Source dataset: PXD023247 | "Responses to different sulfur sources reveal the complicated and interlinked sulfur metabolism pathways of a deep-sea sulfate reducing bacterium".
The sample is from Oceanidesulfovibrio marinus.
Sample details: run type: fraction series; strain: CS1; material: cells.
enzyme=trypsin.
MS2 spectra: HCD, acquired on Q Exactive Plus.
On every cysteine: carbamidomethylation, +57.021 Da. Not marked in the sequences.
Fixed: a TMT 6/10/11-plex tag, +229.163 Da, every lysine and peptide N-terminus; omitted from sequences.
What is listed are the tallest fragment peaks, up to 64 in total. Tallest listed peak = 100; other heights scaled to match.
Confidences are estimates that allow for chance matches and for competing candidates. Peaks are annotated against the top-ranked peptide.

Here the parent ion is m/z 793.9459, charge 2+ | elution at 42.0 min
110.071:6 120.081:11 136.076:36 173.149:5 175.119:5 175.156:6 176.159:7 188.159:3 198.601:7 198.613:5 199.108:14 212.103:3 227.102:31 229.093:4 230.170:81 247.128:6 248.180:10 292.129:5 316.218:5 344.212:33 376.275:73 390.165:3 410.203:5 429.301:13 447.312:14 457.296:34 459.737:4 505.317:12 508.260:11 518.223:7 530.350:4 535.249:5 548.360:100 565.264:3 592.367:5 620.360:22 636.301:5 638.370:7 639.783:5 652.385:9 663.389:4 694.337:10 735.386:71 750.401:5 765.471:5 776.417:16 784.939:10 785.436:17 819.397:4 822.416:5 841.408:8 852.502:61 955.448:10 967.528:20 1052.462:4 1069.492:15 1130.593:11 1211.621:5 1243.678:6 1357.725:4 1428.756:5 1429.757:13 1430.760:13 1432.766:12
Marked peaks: y1 at 376.275, y2 at 505.317, y3 at 652.385, y4 at 765.471, y5 at 852.502, y6 at 967.528, y7 at 1130.593, y8 at 1243.678, b1 at 344.212, b2 at 457.296, b3 at 620.360, b4 at 735.386, b5 at 822.416, b8 at 1211.621, a1 at 316.218, a2 at 429.301, a3 at 592.367, p-H2O²⁺ at 784.939, p-NH3²⁺ at 785.436, imm F at 120.081, imm Y at 136.076, whole tag at 230.170
Peptide call: NLYN[Deamidated]SLFEK
Reliability: very strong
Next best: -
Modified residues: deamidation on N4 | Elemental formula: C68[13C]8H117N13[15N]2O21 | Calculated mass: 1585.8758 Da | Backbone bonds with an ion: 8 of 8 | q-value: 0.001 | Residues whose order the peaks leave open: none